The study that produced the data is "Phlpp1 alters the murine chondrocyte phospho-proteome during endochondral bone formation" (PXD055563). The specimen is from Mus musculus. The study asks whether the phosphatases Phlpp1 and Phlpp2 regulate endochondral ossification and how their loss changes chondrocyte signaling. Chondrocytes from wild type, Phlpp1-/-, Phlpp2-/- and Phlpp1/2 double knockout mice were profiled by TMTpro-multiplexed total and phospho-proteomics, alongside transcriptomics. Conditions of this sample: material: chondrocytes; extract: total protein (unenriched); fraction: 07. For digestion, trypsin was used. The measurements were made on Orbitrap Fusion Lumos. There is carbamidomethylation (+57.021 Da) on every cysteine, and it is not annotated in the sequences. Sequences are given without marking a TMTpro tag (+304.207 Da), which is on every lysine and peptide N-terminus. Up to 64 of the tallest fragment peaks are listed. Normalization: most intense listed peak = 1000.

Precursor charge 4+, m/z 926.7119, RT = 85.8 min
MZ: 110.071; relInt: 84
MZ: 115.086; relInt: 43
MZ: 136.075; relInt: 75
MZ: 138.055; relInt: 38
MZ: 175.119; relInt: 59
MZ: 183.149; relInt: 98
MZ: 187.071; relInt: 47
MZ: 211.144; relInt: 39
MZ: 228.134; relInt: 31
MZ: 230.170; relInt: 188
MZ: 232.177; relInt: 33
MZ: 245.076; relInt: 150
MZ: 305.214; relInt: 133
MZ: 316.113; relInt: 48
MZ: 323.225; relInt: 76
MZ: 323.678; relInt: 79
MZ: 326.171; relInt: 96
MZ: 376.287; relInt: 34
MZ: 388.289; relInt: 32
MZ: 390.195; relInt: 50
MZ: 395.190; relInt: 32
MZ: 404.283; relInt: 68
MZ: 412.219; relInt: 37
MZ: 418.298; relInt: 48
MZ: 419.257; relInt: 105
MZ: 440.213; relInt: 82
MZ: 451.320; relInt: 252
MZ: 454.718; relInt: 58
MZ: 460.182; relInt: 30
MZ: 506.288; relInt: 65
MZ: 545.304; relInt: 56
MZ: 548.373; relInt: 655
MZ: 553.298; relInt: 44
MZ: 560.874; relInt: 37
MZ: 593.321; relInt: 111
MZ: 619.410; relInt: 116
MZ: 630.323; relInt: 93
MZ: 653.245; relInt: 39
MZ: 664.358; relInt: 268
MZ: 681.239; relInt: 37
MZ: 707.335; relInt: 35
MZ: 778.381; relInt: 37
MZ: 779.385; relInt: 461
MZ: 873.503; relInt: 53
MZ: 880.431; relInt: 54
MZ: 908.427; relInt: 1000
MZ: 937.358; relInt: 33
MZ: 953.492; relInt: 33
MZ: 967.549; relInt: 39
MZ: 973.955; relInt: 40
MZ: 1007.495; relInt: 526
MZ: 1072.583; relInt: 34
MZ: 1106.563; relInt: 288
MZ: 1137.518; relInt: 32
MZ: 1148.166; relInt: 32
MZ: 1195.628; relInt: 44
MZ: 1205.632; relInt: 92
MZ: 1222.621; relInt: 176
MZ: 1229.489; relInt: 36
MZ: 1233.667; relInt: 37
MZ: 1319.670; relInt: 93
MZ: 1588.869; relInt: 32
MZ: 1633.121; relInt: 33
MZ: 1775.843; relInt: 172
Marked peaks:
m/z 110.071: immonium H
m/z 136.075: immonium Y
m/z 183.149: internal-PL-28
m/z 187.071: internal-AD
m/z 211.144: internal-PL
m/z 228.134: internal-NL
m/z 245.076: internal-DE
m/z 305.214: intact tag
m/z 316.113: internal-ADE
m/z 326.171: internal-PLD
m/z 419.257: b1
m/z 440.213: internal-PLDN
m/z 451.320: y1
m/z 506.288: b2
m/z 548.373: y2
m/z 553.298: internal-PLDNL
m/z 593.321: b3
m/z 619.410: y3
m/z 664.358: b4
m/z 681.239: internal-PNCDGH
m/z 779.385: b5
m/z 880.431: a6
m/z 908.427: b6
m/z 967.549: y6
m/z 973.955: y15^2
m/z 1007.495: b7
m/z 1106.563: b8
m/z 1205.632: b9
m/z 1775.843: y13
Candidate: NSSADEVVVPLDNLGNPNCDGHQQGYAPK (confidence 0.99)
Mods: only the fixed ones
Bond coverage: 15 of 28
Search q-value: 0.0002
Protein: Transient receptor potential cation channel subfamily V member 4 (Trpv4, Q9EPK8)
Precursor neutral mass: 3702.818 Da